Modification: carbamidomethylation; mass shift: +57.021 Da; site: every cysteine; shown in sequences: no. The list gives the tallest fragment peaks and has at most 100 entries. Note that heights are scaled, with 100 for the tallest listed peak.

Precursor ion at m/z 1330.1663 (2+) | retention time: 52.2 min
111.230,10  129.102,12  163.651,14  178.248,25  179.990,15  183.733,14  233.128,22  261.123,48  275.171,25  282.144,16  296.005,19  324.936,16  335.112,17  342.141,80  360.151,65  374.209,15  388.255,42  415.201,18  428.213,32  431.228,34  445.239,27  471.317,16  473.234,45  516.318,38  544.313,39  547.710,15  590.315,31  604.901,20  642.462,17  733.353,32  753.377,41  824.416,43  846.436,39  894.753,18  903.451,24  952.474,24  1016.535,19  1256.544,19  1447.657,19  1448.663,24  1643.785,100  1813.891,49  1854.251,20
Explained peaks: y1-H2O = 129.102, int(PY-CO) = 233.128, int(PY) = 261.123, y3 = 275.171, b4-H2O = 342.141, b4 = 360.151, int(IPY) = 374.209, y4 = 388.255, int(PYIG) = 431.228, a5 = 445.239, b5 = 473.234, int(PYIGL) = 544.313, y6 = 590.315, b7 = 733.353, y7 = 753.377, y8 = 824.416, b8 = 846.436, b9 = 903.451, y9 = 952.474, b10 = 1016.535, y14 = 1447.657, y14 isotope = 1448.663, y16 = 1643.785, y18 = 1813.891
Proposed peptide: SGSQIPYIGLPVSSSAYQAYSDIAGK (prob. 0.50) or SGSQIPYLGLPVSSSAYQAYSDIAGK (prob. 0.50)
Leucine and isoleucine cannot be told apart here.
Neutral mass: 2658.318 Da

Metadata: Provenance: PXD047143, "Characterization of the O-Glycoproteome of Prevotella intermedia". The specimen is from Prevotella intermedia ATCC 25611 = DSM 20706. Sample details: strain: ATCC 25611. The peptides come from proteins digested with trypsin. Analysis was carried out on Orbitrap Fusion Lumos.